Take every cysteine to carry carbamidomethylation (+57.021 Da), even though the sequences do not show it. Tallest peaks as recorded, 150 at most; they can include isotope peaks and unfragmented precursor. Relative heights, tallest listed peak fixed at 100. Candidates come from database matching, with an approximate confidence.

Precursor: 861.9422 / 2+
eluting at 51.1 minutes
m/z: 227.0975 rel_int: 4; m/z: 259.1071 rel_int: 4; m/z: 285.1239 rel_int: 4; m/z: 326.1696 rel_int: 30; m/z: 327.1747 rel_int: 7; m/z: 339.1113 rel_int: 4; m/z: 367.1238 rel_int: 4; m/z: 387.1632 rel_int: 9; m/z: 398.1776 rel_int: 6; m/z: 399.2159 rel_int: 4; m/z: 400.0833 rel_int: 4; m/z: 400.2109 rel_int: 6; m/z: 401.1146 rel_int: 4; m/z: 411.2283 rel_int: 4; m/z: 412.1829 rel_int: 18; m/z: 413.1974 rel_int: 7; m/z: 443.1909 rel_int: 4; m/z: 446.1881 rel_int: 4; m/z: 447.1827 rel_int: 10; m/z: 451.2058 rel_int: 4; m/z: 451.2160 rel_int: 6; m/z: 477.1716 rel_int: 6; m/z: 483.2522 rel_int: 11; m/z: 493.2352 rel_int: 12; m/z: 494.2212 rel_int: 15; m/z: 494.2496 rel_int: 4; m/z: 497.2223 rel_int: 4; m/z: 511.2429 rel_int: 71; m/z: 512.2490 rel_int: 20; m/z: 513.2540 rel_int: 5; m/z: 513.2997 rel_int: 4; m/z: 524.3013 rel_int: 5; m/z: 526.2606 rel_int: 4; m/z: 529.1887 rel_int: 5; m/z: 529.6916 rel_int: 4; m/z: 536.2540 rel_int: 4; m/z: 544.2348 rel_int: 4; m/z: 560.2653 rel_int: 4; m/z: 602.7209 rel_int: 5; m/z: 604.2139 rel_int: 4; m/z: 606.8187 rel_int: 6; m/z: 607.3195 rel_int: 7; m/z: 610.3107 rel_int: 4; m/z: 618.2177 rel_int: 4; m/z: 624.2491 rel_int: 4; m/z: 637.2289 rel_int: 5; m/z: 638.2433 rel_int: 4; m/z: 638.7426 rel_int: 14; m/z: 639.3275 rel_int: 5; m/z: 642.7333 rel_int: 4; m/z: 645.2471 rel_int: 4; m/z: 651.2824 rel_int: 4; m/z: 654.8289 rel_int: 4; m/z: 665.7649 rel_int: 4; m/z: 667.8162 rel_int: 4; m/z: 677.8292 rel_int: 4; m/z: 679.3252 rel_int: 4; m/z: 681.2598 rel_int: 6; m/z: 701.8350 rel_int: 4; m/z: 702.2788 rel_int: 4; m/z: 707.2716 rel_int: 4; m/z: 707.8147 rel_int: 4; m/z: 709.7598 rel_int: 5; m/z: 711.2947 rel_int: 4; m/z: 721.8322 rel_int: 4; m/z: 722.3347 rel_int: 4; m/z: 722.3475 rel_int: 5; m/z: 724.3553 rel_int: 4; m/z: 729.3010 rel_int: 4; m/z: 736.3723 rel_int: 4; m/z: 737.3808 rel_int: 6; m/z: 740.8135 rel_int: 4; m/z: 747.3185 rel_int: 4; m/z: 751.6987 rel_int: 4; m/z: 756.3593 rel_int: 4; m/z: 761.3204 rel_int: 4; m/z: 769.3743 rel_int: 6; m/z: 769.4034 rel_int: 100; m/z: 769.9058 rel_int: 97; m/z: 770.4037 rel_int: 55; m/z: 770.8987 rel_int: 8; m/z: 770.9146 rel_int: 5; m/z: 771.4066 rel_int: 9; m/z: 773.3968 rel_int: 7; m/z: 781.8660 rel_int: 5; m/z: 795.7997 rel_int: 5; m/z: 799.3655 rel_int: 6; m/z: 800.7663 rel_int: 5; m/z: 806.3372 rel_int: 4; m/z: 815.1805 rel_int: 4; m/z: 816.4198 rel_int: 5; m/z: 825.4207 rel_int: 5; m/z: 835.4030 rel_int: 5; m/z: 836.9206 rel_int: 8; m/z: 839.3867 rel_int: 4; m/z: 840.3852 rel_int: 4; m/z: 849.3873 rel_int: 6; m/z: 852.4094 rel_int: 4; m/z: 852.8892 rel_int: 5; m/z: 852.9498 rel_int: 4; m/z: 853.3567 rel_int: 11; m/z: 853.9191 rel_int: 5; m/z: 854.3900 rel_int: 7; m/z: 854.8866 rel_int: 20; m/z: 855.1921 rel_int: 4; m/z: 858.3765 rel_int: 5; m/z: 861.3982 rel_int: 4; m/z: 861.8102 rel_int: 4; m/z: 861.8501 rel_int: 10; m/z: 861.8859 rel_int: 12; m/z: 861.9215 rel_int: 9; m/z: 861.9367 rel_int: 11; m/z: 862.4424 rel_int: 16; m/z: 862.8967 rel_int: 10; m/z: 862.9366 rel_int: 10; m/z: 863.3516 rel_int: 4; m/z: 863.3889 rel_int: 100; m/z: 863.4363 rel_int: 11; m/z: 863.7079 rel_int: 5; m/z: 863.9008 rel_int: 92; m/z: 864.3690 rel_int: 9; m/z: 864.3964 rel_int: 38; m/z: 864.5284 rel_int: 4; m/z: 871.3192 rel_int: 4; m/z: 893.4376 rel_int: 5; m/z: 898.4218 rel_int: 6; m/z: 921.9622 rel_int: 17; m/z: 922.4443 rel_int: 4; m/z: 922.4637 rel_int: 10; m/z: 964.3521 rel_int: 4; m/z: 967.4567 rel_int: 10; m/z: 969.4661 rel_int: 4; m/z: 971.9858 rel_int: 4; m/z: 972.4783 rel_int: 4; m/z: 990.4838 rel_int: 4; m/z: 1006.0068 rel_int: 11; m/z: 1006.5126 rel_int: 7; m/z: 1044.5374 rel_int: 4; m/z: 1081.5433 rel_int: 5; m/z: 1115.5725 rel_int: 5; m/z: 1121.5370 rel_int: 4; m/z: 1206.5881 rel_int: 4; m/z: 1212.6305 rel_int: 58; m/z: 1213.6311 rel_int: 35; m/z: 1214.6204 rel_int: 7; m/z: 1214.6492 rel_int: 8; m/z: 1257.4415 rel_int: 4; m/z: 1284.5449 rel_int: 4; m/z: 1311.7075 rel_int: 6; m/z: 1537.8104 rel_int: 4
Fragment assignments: none made
Candidate sequences: not identified
Observed mass: 1721.870 Da

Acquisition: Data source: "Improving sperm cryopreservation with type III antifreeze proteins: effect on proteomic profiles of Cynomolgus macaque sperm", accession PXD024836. The protease used was trypsin. These spectra were measured on timsTOF Pro.